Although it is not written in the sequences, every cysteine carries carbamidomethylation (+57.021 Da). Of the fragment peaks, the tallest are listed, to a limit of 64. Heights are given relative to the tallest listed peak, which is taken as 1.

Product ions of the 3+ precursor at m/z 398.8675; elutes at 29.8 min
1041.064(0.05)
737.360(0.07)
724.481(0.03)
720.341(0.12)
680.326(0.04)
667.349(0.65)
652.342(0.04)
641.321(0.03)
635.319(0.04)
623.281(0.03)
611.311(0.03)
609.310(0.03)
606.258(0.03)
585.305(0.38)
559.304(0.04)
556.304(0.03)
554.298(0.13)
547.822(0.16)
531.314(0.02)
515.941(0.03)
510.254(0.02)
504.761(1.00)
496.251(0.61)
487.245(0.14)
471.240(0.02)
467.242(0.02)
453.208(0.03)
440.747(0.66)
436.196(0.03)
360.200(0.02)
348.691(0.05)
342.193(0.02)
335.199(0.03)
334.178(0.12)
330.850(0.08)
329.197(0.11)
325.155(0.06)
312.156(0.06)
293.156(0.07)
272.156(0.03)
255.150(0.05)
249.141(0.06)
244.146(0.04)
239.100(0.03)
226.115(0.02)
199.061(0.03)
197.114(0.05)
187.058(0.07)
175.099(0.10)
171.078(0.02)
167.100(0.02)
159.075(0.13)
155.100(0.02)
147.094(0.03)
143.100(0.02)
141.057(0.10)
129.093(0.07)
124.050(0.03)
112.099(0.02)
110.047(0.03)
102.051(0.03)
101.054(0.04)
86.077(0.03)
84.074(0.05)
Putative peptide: GEQGRP(ox)GPAGPR
Chance of being right: 0.90
Other possibilities: none close
Formula: C48H79N19O17
Precursor mass error: -7.9 ppm
Share of listed intensity explained: 57%
Cleavages seen: 6 of 11
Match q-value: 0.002
Observed mass: 1193.581 Da
Order taken from the database: G1-E2, G4-R5, P8-A9, G10-R12
Annotated peaks: 159.075: a2, 249.141: y5²⁺, 255.150: y2-NH3, 329.197: y3, 334.178: y7²⁺, 440.747: y9²⁺, 453.208: b10-H2O²⁺, 496.251: y10-NH3²⁺, 504.761: y10²⁺, 554.298: y6, 623.281: b6-H2O, 667.349: y7

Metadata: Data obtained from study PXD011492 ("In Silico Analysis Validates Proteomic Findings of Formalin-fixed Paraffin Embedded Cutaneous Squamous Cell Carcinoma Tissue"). Material from Homo sapiens was analysed. The sample: material: skin tissue, formalin-fixed paraffin-embedded, laser-capture microdissected; clinical group: normal skin. The digestion used trypsin. Instrument | LTQ Orbitrap.